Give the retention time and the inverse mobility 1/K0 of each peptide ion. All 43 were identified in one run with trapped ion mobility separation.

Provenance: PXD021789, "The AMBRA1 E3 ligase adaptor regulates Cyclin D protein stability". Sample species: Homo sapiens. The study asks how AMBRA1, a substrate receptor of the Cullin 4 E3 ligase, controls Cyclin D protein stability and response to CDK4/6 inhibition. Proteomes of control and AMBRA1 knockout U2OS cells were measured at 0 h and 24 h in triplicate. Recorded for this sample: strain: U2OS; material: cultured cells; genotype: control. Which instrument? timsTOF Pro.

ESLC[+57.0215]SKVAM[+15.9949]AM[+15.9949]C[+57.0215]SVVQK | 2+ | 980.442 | 24.1 min | 1.215
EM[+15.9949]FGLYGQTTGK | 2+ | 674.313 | 14.8 min | 0.968
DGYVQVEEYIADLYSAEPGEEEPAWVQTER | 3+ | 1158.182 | 36.7 min | 1.136
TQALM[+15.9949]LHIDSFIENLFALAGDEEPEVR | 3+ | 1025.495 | 43.9 min | 1.069
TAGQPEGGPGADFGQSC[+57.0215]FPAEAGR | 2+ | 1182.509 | 18.5 min | 1.236
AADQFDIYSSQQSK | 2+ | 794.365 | 14.5 min | 1.036
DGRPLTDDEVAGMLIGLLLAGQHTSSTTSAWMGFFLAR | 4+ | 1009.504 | 47.0 min | 1.253
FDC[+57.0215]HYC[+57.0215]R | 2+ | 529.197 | 4.9 min | 0.875
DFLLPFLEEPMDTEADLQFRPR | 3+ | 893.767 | 37.8 min | 1.096
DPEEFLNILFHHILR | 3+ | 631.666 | 41.1 min | 0.876
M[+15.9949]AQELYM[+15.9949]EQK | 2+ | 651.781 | 6.7 min | 0.946
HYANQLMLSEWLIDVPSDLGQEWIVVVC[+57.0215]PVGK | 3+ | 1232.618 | 43.3 min | 1.177
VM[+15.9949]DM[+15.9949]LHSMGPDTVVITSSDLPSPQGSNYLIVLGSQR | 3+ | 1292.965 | 31.0 min | 1.171
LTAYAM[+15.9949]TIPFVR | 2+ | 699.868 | 23.6 min | 0.997
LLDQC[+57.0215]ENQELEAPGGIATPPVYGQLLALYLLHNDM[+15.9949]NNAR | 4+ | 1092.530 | 39.0 min | 1.262
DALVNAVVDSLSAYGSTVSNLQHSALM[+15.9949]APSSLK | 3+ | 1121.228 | 39.6 min | 1.161
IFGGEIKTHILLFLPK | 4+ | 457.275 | 29.0 min | 0.856
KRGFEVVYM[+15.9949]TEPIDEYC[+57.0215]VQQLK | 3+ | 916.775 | 21.6 min | 1.000
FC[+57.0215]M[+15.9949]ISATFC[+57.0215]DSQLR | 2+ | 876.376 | 20.7 min | 1.074
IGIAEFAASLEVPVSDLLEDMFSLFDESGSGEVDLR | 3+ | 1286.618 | 47.2 min | 1.226
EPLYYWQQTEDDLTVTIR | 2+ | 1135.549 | 29.3 min | 1.249
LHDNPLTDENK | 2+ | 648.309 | 7.6 min | 0.951
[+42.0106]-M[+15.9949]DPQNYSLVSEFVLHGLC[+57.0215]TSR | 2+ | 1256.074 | 27.9 min | 1.270
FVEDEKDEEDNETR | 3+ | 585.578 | 5.8 min | 0.859
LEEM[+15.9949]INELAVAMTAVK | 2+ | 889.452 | 28.1 min | 1.128
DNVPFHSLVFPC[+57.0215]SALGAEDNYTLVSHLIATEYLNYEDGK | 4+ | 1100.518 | 39.3 min | 1.045
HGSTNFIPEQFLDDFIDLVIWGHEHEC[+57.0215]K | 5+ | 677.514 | 44.0 min | 0.916
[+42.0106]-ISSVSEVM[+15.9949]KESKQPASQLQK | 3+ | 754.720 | 31.8 min | 1.007
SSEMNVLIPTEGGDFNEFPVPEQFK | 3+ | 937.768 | 32.6 min | 0.997
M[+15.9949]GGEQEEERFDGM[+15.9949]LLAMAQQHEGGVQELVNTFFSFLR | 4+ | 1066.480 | 45.9 min | 1.031
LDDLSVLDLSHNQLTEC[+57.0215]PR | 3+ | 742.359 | 24.7 min | 0.905
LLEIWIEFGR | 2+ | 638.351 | 32.7 min | 0.944
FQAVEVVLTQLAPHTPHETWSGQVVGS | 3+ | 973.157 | 32.3 min | 1.066
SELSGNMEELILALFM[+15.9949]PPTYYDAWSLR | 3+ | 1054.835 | 47.0 min | 1.099
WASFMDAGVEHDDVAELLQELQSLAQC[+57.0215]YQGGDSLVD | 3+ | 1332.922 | 46.7 min | 1.194
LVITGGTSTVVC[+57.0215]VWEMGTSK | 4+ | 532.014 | 9.8 min | 0.860
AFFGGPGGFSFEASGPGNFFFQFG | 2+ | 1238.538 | 43.3 min | 1.254
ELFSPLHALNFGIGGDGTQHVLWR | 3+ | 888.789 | 32.2 min | 1.151
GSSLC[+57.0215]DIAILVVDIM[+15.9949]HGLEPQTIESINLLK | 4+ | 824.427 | 46.2 min | 1.057
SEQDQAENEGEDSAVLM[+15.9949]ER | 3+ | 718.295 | 12.1 min | 0.951
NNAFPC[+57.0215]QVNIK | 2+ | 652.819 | 15.9 min | 0.948
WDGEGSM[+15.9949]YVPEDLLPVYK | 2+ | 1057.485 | 28.0 min | 1.208
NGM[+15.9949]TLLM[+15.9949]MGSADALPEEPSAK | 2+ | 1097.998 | 21.0 min | 1.225